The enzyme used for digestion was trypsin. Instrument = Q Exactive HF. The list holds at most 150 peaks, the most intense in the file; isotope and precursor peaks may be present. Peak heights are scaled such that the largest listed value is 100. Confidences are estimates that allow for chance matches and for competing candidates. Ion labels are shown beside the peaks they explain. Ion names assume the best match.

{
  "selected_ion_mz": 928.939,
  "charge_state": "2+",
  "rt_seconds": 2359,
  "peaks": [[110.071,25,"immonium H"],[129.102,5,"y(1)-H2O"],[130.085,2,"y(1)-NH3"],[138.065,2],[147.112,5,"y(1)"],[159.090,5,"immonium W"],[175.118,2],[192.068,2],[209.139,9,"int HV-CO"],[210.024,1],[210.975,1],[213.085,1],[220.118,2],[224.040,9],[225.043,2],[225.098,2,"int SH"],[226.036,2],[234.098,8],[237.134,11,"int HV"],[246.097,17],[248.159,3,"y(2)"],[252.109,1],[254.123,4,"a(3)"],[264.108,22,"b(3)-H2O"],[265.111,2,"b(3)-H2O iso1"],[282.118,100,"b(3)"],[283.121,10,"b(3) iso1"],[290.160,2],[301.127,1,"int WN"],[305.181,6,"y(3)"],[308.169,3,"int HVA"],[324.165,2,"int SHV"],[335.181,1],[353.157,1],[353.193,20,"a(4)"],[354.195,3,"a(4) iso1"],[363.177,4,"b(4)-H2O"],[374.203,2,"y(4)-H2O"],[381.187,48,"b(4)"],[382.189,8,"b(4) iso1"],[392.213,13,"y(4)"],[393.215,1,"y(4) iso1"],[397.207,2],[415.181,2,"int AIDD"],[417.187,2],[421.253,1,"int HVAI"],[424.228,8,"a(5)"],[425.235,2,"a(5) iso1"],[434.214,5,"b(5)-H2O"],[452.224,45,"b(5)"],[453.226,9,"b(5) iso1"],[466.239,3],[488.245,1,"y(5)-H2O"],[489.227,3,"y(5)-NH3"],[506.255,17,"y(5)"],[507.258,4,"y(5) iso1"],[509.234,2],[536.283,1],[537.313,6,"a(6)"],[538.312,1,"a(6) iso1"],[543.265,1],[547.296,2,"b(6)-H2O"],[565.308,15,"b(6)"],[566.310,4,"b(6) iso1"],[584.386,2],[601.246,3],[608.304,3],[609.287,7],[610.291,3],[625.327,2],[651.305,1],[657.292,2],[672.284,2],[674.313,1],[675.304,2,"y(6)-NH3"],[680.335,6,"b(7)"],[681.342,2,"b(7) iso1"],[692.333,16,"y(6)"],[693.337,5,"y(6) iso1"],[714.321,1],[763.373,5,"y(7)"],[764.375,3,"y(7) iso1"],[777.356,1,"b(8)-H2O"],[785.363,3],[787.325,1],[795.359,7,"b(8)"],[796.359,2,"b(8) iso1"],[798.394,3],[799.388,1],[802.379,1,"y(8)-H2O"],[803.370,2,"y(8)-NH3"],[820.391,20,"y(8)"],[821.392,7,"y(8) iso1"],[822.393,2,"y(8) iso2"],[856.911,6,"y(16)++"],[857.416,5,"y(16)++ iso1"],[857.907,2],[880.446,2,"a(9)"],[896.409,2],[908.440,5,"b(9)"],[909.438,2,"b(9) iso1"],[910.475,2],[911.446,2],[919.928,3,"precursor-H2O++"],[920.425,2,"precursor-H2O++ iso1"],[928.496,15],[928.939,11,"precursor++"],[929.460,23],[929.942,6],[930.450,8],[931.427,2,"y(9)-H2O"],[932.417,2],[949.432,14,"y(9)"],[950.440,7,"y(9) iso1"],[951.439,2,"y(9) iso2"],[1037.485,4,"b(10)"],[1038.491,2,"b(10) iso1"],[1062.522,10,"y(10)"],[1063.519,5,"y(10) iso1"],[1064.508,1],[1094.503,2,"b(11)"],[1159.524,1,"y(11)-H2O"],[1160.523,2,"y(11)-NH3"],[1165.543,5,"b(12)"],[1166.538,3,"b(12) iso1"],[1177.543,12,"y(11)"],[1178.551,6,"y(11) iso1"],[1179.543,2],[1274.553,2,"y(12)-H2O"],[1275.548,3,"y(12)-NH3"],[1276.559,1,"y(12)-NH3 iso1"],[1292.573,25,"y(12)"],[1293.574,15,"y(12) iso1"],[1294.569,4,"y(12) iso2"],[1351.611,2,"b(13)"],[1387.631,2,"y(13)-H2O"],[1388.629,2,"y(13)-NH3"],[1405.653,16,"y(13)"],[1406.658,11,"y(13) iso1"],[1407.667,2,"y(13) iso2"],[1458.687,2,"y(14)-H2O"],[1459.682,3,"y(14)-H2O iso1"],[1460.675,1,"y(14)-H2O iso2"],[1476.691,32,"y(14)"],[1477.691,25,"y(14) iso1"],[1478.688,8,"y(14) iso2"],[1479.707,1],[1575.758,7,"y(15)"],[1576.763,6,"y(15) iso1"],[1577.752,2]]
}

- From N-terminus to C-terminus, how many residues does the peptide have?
  18 amino acid residues.

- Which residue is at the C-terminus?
  Lysine, written K.

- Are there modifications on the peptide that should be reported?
  None.

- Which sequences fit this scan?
  - GSHVAIDDIEGAWNSGTK | secure, 99%

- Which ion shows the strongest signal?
  Ion b(3) is the peak at m/z 282.118: the first 3 residues (GSH), charge 1+.

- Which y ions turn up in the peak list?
  y1, y2, y3, y4, y5, y6, y7, y8, y9, y10, y11, y12, y13, y14, y15 and y16.

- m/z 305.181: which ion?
  The ion observed at m/z 305.181 is y(3). It represents the last 3 residues (GTK), charge 1+.

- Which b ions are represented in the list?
  b3, b4, b5, b6, b7, b8, b9, b10, b11, b12 and b13.